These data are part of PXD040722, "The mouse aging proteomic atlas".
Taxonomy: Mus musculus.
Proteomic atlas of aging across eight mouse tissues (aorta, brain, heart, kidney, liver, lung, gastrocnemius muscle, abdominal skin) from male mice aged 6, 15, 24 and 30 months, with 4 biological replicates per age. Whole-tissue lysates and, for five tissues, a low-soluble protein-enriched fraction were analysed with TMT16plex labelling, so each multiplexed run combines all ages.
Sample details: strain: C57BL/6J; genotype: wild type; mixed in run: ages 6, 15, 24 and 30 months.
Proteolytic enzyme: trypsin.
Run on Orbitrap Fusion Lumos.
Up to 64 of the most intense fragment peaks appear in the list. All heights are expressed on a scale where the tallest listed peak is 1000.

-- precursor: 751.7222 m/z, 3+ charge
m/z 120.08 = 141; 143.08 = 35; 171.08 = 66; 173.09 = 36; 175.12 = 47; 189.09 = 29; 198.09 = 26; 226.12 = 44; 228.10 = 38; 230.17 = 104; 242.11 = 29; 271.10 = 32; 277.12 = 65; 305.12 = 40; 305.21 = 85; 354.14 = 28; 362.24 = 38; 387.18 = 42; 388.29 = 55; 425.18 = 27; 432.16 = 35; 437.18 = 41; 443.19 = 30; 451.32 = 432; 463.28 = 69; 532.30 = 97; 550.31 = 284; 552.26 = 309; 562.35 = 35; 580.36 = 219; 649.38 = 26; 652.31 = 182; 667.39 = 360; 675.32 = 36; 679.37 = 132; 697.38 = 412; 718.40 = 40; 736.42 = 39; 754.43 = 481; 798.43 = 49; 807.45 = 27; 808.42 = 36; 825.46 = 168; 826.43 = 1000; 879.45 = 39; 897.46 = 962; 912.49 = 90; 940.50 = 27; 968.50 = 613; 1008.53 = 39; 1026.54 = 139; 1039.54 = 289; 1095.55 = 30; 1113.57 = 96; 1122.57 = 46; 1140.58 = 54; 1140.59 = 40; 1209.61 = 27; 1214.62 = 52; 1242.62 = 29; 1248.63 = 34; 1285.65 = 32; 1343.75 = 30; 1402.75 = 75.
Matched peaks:
| m/z | ion |
|---|---|
| 451.32 | y1 +K[+304.2071] |
| 580.36 | y2 +E |
| 667.39 | y3 +S |
| 754.43 | y4 +S |
| 825.46 | y5 +A |
| 912.49 | y6 +S |
| 1026.54 | y8 +GG |
| 1113.57 | y9 +S |
| 1214.62 | y10 +T |
| 1285.65 | y11 +A |
| 362.24 | b1 +[+304.2071]-G |
| 463.28 | b2 +T |
| 550.31 | b3 +S |
| 697.38 | b4 +F |
| 826.43 | b5 +E |
| 897.46 | b6 +A |
| 968.50 | b7 +A |
| 1039.54 | b8 +A |
| 1140.58 | b9 +T |
| 562.35 | y2-H2O |
| 649.38 | y3-H2O |
| 736.42 | y4-H2O |
| 807.45 | y5-H2O |
| 1008.53 | y8-H2O |
| 1095.55 | y9-H2O |
| 532.30 | b3-H2O |
| 679.37 | b4-H2O |
| 808.42 | b5-H2O |
| 879.45 | b6-H2O |
| 1122.57 | b9-H2O |
| 1209.61 | b10-H2O |
| 798.43 | a5 |
| 940.50 | a7 |
| 143.08 | int AA |
| 171.08 | int TS-H2O |
| 173.09 | int AT |
| 189.09 | int TS |
| 277.12 | int FE |
| 120.08 | F immonium |
| 305.21 | cleaved tag |
Proposed sequence: [+304.2071]-GTSFEAAATSGGSASSEK[+304.2071]
Probability: 0.99
Chemical formula: C82[13C]14H155N21[15N]4O36
Theoretical neutral mass: 2252.1418 Da
Precursor mass error: +1.3 ppm
Matched intensity: 83%
Backbone bonds with an ion: 16 of 17
Protein: Electron transfer flavoprotein subunit alpha, mitochondrial (Etfa, Q99LC5)
Position in protein: 170-187
Taxon: Mus musculus
Neutral mass: 2252.145 Da